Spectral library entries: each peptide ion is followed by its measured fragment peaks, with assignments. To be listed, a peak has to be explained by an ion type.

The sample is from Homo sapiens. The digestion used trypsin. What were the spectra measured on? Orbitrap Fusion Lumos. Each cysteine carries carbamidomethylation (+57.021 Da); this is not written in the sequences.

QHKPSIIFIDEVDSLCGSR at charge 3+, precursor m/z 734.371
175.119 29 y1
185.093 14 PS internal
248.114 16 b2-H2O
479.205 34 y4
674.373 18 b6-NH3
679.320 89 y6
787.434 22 b7-NH3
794.344 81 y7
804.466 19 b7
893.416 58 y8
934.517 36 b8-NH3
1022.456 55 y9
1137.480 100 y10
1250.562 20 y11
1397.625 19 y12
Estimated probability: 0.99